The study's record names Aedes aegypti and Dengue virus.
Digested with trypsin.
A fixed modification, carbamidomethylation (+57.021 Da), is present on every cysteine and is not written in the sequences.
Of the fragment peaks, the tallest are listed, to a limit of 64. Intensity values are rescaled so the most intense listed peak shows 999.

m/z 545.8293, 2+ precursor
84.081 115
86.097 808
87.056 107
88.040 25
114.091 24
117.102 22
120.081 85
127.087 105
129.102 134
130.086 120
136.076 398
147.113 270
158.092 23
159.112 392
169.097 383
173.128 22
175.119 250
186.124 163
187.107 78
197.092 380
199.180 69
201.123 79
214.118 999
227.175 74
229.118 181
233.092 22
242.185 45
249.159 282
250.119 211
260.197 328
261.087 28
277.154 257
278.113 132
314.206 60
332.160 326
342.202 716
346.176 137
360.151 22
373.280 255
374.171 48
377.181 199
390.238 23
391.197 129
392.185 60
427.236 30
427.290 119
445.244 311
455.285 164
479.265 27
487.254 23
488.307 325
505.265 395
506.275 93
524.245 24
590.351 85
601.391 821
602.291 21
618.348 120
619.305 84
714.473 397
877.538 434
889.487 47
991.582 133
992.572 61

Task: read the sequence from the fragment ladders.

Given a precursor m/z of 545.8293 and a charge of 2+, the neutral mass equals 1089.644 Da.

Series: y; read from: C-terminus; start: water plus a proton (19.018):
y1 147.113: +128.095 = K
y2 260.197: +113.084 = L/I
y3 373.280: +113.083 = L/I
y4 488.307: +115.027 = D
y5 601.391: +113.084 = L/I
y6 714.473: +113.082 = L/I
y7 877.538: +163.065 = Y
y8 991.582: +114.044 = N
Step from the final y ion to the whole peptide (MH+): 99.07 = V

We read the b series from the N-terminus, starting from a proton (1.007):
b2 214.118: +213.111 = possibly G + R, or N + V (order not shown)
b3 377.181: +163.063 = Y

The matching peptide is VNYIIDILK; 1089.643 Da is its calculated mass. Telling L from I takes more than these masses.

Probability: 99%
Fragment ions: 214.118 [b2], 601.391 [y5], 86.097 [immonium L/I], 342.202 [IID internal], 877.538 [y7], 136.076 [immonium Y], 714.473 [y6], 505.265 [YIID internal], 197.092 [b2-NH3], 260.197 [y2], 488.307 [y4], 249.159 [YI-CO internal], 147.113 [y1], 277.154 [YI internal], 373.280 [y3], 250.119 [NY-CO internal], 377.181 [b3], 229.118 [ID internal], 455.285 [IIDI internal], 186.124 [a2], 129.102 [y1-H2O], 991.582 [y8], 278.113 [NY internal], 391.197 [NYI internal], 130.086 [y1-NH3], 84.081 [immonium K-NH3], 87.056 [immonium N], 201.123 [ID-CO internal], 227.175 [II internal], 199.180 [II-CO internal], 242.185 [y2-H2O], 88.040 [immonium D], 390.238 [YII internal], 360.151 [b3-NH3]